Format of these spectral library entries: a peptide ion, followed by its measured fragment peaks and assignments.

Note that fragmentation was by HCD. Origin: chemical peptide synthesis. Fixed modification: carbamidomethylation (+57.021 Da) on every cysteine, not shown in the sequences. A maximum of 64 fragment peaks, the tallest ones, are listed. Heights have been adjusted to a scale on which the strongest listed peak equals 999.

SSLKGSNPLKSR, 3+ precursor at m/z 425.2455
129.066 43
129.102 364
147.077 146 a2
159.076 28
175.071 159 b2
175.119 61 y1
183.149 54 int. PL-CO
211.144 29 int. PL
242.186 63 int. LK
262.151 262 y2
270.144 121 b3-H2O
300.695 563 y5²⁺
315.166 40
326.692 36
329.529 44 y9³⁺
337.677 63 b7²⁺
349.525 36
357.716 46 y6²⁺
367.224 310 y10³⁺
372.207 28
372.235 28 y3-H2O
372.532 234
381.875 34
386.203 77 b8²⁺
390.246 999 y3
390.563 26
396.235 313 y11³⁺
401.232 39 y7²⁺
407.564 141
409.239 110
413.239 106
413.571 115
415.242 39
419.242 564 precursor-H2O³⁺
420.237 54
420.739 66 y8-H2O²⁺
428.750 43
429.743 915 y8²⁺
453.225 97
483.251 29
485.278 101 y9-NH3²⁺
493.791 877 y9²⁺
500.283 27
503.330 203 y4
509.767 75
514.777 73
523.783 269
539.277 26
541.821 71 y10-NH3²⁺
550.333 450 y10²⁺
553.269 34
558.292 105
560.307 45 b6
580.323 28
585.338 28 y11-NH3²⁺
586.804 88
593.849 126 y11²⁺
597.339 26
600.383 230 y5
656.335 80 b7-H2O
657.323 50 b7-NH3
674.347 869 b7
858.480 96 y8
884.483 31 b9
Posterior probability: 99%